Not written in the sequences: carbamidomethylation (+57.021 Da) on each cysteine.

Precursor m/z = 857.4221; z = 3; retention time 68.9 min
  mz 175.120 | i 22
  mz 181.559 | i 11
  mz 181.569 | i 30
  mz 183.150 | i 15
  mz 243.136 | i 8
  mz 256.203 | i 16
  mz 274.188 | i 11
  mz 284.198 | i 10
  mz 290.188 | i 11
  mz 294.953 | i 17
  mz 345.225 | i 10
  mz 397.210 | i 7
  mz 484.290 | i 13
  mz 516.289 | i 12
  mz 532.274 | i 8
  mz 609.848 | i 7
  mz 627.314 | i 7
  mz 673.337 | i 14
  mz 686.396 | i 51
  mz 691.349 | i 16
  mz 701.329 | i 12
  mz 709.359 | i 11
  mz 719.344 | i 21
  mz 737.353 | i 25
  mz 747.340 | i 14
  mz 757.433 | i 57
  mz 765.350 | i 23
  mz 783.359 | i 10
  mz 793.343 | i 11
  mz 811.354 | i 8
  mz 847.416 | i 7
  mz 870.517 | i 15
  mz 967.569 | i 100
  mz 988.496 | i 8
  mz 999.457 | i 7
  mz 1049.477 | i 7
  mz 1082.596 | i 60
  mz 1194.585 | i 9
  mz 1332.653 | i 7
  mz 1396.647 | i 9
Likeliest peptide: K[Acetyl]LNDNSNNSGSDTVDPLAGLNNLR (90%)
Modifications: acetylation on K1; Formula: C104H172N34O42; Precursor mass error: +3.0 ppm; Intensity explained: 54%; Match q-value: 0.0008; Taxon: Saccharomyces cerevisiae; Observed mass: 2569.244 Da
Assignments: y1 = 175.120, a2 = 256.203, b2 = 284.198, internal-DPLA = 397.210, y9++ = 484.290, y4 = 516.289, b5 = 627.314, y6 = 686.396, y7 = 757.433, b15-H2O++ = 793.343, b7-NH3 = 811.354, y8 = 870.517, y9 = 967.569, y10 = 1082.596

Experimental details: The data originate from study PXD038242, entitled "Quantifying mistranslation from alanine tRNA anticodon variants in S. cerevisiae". Organism of origin: Saccharomyces cerevisiae. Sample details: material: cells; medium: medium lacking leucine and uracil. Cleaved with trypsin. Precursors were fragmented using HCD; instrument: Orbitrap Eclipse.